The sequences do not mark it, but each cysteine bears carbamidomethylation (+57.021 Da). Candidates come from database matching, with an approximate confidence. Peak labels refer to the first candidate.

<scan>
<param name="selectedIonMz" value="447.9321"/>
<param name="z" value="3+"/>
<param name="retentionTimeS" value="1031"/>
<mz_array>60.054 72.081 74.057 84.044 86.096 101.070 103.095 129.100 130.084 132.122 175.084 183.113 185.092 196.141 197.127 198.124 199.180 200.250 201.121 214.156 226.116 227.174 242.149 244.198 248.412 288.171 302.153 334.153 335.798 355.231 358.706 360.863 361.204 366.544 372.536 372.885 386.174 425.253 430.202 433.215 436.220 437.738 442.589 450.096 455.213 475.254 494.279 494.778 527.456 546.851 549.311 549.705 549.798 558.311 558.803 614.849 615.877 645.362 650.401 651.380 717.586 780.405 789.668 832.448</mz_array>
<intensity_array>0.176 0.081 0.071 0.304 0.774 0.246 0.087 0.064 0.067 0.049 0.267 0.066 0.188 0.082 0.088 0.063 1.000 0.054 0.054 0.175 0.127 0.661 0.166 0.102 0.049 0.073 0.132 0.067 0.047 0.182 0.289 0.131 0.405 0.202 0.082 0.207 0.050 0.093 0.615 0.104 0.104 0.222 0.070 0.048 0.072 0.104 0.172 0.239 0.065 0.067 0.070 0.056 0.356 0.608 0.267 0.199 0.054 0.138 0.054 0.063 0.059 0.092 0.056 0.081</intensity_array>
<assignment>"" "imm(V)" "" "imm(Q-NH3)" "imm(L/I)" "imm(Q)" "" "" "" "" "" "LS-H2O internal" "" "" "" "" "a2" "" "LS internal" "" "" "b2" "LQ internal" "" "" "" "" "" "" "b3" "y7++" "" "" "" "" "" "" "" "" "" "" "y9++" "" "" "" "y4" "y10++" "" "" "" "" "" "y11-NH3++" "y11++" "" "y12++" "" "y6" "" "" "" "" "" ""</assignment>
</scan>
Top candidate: LLQLSAAAVDKGR (prob. 0.99)
Molecular formula: C58H104N18O18
Intensity explained: 51%
Bonds covered: 7 of 12
Protein match: A-kinase anchoring protein 3 (AKAP3, A0A3Q2HIA1)
Species: Equus caballus
Observed mass: 1340.774 Da
Residues whose order the peaks leave open: S5-A6, A8-V9, D10-R13

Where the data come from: The sample comes from Equus caballus. The digestion used trypsin. The data were collected using CID fragmentation.